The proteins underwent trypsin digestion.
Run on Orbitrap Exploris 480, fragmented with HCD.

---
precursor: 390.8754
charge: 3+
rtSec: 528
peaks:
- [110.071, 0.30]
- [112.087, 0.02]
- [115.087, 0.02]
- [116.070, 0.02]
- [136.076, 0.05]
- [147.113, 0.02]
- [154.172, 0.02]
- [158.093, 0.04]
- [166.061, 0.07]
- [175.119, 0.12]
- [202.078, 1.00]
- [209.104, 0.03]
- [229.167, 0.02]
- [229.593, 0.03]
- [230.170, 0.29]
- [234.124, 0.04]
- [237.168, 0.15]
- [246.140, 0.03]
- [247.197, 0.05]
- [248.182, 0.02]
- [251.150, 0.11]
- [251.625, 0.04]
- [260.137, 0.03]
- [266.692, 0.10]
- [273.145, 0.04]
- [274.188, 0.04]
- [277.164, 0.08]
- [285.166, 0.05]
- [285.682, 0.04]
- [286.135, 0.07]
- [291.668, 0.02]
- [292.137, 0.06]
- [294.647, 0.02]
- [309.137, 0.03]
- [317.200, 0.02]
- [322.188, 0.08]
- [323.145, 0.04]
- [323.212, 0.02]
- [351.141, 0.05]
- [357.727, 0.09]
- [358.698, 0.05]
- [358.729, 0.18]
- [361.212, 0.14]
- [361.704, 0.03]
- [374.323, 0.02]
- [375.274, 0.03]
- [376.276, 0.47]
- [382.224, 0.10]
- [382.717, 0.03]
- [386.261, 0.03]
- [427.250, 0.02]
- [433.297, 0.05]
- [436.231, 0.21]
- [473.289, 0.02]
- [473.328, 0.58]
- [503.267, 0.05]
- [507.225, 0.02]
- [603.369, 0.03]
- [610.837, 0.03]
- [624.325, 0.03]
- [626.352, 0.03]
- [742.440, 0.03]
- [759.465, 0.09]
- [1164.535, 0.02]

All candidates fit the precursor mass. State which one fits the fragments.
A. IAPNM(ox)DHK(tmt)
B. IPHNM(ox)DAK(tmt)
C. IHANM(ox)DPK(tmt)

The answer is IHANM(ox)DPK(tmt), option C. b and y ions matched to peaks: 1 for A, 1 for B and 7 for C.

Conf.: confident, 99%
Fragment assignments:
376.276 y_1 +K(tmt)
473.328 y_2 +P
237.168 y_2^2
251.150 b_2 +IH
322.188 b_3 +A
436.231 b_4 +N
292.137 b_5^2 +M(ox)
323.145 internal HAN
110.071 immonium H
230.170 intact tag